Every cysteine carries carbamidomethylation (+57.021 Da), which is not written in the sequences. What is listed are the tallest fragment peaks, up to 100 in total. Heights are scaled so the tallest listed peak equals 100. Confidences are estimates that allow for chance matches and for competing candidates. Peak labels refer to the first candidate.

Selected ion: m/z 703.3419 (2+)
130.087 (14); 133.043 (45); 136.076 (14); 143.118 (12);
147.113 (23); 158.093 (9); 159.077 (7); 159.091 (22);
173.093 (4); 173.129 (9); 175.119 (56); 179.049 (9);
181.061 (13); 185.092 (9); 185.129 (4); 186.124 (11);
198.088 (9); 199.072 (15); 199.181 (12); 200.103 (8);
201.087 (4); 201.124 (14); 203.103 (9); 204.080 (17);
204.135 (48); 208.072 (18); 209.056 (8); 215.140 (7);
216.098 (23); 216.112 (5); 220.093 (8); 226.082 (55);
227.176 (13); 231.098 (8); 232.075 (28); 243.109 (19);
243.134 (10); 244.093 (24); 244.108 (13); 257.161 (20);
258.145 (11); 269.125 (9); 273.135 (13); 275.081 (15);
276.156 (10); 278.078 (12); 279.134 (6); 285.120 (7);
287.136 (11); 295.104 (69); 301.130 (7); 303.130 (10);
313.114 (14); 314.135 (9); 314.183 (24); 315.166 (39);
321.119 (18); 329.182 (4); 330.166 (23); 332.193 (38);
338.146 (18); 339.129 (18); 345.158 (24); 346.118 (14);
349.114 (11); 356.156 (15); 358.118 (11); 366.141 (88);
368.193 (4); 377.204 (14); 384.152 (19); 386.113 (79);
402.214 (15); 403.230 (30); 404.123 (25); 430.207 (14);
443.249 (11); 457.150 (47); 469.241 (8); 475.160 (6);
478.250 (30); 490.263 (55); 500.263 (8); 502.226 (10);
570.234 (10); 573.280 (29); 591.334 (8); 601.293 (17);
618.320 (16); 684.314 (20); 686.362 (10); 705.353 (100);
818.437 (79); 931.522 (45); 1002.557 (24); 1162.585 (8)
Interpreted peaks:
147.113	y1
204.135	y2
332.193	y3
403.230	y4
490.263	y5
618.320	y6
705.353	y7
818.437	y8
931.522	y9
1002.557	y10
1162.585	y11
244.093	b2
404.123	b3
475.160	b4
130.087	y1-17
186.124	y2-18
314.183	y3-18
315.166	y3-17
601.293	y6-17
573.280	y11-17(2+)
226.082	b2-18
386.113	b3-18
457.150	b4-18
570.234	b5-18
216.098	a2
159.077	int(SA)
173.129	int(LS-28)
185.129	int(AL)
199.181	int(LL-28)
200.103	int(AQ)
201.124	int(LS)
204.080	int(CA-28)
227.176	int(LL)
232.075	int(CA)
269.125	int(QSA-18)
275.081	int(NC)
285.120	int(SQS-18)
287.136	int(QSA)
303.130	int(SQS)
329.182	int(LSQ)
345.158	int(CAL)
346.118	int(NCA)
133.043	imm(C(cam))
Putative IDs: {"ENCALLSQSAQGK": "99%"}
Mods: only the fixed ones
Calculated monoisotopic mass: 1404.6667 Da
Mass error: +1.8 ppm
Cleavages seen: 11 of 12
Protein: C-type lectin domain family 3 member A (CLEC3A, F7CAX0)
Organism: Equus caballus
Observed mass: 1404.669 Da

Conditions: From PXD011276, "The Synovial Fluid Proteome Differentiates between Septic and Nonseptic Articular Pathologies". Sample organism: Equus caballus. Experimental condition: material: synovial fluid; health: osteoarthritis; extract: ProteoMiner low-abundance protein enrichment, on-bead tryptic digest. Proteolysis was carried out with trypsin. Instrument | Q Exactive.